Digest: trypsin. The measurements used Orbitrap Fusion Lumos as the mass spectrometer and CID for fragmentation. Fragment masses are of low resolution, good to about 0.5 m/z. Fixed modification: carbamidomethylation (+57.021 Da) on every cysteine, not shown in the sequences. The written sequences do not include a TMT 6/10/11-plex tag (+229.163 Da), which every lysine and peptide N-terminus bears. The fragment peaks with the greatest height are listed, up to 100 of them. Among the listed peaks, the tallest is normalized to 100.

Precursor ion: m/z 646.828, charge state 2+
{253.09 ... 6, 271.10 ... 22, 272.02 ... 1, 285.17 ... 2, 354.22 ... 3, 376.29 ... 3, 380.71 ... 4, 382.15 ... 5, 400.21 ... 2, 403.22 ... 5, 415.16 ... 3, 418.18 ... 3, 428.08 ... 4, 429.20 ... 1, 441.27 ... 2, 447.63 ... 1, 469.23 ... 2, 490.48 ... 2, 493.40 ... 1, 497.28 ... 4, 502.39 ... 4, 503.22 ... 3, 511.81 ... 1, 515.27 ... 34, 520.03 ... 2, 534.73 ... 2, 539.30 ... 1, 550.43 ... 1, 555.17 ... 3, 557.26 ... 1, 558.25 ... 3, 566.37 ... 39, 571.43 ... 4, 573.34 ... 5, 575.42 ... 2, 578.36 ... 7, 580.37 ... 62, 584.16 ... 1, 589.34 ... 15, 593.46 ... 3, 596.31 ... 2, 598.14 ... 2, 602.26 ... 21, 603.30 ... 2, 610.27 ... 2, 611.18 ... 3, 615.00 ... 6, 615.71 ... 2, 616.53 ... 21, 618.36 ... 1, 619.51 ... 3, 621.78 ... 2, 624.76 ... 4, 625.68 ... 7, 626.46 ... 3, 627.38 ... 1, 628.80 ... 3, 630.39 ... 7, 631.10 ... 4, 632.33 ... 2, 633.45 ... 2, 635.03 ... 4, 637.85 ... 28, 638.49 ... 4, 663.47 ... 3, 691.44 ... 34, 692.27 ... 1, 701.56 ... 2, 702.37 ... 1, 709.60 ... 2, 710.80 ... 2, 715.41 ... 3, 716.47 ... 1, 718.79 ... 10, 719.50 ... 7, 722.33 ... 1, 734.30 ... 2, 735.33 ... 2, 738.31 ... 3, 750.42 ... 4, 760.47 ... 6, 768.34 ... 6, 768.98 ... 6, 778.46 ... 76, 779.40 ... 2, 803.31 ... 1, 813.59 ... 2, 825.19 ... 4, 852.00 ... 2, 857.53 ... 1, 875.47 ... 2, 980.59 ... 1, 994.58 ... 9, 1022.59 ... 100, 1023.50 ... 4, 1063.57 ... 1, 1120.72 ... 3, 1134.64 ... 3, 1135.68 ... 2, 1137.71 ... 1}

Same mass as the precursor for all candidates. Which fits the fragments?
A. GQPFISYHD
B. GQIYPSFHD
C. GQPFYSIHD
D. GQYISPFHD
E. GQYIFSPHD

D; GQYISPFHD. Per candidate, the matched b and y ions number 5 for A, 9 for B, 5 for C, 12 for D and 8 for E.

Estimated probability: 99%
Fragment matches:
- y(2)-H2O, 253.09
- y(2), 271.10
- y(3), 418.18
- y(4)-H2O, 497.28
- y(4), 515.27
- b(3), 578.36
- b(8)++, 580.37
- y(5), 602.26
- y(5) isotope, 603.30
- p-H2O++, 637.85
- a(4), 663.47
- b(4), 691.44
- b(4) isotope, 692.27
- y(6), 715.41
- y(6) isotope, 716.47
- b(5)-H2O, 760.47
- b(5), 778.46
- b(5) isotope, 779.40
- a(7), 994.58
- b(7), 1022.59
- b(7) isotope, 1023.50